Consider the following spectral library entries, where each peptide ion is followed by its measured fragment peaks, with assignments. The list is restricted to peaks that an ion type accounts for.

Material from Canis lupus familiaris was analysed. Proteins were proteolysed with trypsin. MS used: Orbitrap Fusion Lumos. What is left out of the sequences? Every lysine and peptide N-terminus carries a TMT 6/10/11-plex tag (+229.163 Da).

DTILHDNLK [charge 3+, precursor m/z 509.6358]
110.071 81 imm(H)
230.170 39 intact tag
251.150 5 int(LH)
253.093 14 int(HD)
345.197 13 b1
376.276 79 y1
405.240 12 b5²⁺
418.251 7 a2
446.245 54 b2
489.360 28 y2
531.334 25 a3
541.318 6 b3-H2O
559.329 94 b3
586.377 7 y3-NH3
603.403 41 y3
644.418 11 a4
672.413 100 b4
718.430 57 y4
855.489 27 y5
924.499 26 b6
1038.542 11 b7
Certainty: 0.99

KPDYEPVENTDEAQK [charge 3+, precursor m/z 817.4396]
230.170 56 intact tag
376.277 18 y1
481.791 12 b4²⁺
504.333 16 y2
546.312 56 b5²⁺
559.434 11 a1
575.374 23 y3
587.428 37 b1
644.374 20 b7²⁺
704.413 20 y4
708.892 28 b8²⁺
765.918 15 b9²⁺
799.508 100 b3
811.764 13 precursor-NH3³⁺
819.442 27 y5
873.951 9 b11²⁺
920.490 19 y6
962.581 11 b4
1034.540 10 y7
1063.625 10 a5
1091.613 33 b5
1163.581 9 y8
1188.669 44 b6
1359.690 19 y10
Certainty: 0.99